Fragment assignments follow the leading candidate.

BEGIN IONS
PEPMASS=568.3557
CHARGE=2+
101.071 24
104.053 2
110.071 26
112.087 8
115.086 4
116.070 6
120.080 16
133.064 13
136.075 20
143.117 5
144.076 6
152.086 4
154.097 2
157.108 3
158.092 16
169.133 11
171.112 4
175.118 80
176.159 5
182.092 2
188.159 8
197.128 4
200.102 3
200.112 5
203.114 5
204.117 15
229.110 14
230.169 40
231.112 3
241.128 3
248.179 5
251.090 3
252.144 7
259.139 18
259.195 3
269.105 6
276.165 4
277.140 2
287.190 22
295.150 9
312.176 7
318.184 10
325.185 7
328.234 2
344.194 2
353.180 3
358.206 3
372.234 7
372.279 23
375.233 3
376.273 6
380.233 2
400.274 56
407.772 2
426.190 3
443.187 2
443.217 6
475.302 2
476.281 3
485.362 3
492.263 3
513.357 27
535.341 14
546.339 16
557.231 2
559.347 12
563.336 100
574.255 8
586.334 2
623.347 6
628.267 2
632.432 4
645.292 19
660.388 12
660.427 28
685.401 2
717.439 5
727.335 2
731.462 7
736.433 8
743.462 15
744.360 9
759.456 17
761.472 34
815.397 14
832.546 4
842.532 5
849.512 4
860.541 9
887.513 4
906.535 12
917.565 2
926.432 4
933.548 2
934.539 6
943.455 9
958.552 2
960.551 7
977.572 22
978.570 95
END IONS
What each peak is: 175.118 (y1), 276.165 (y2), 375.233 (y3), 476.281 (y4), 623.347 (y5), 312.176 (y5^2), 736.433 (y6), 849.512 (y7), 287.190 (b1), 400.274 (b2), 513.357 (b3), 660.427 (b4), 761.472 (b5), 860.541 (b6), 157.108 (y1-18), 158.092 (y1-17), 259.139 (y2-17), 358.206 (y3-17), 743.462 (b5-18), 842.532 (b6-18), 259.195 (a1), 372.279 (a2), 485.362 (a3), 632.432 (a4), 832.546 (a6), 559.347 (p-18^2), 112.087 (imm(R-17)), 120.080 (imm(F)), 230.169 (whole tag)
Interpretation: [TMT6plex]-GILFTVTR
ID confidence: 99%
PTMs: a TMT 6/10/11-plex tag on the N-terminus | Elemental formula: C50[13C]4H91N12[15N]O13 | Error: +0.4 ppm | From protein: RNA helicase (NEMVEDRAFT_v1g95706, A7RWA7) | Measured neutral mass: 1134.697 Da | Order not fixed by the main ion series: none

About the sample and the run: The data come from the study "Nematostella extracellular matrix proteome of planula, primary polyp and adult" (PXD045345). The sample is from Nematostella vectensis. Experimental condition: material: decellularized mesoglea (extracellular matrix). The digesting enzyme was trypsin. Instrument for these spectra: Q Exactive.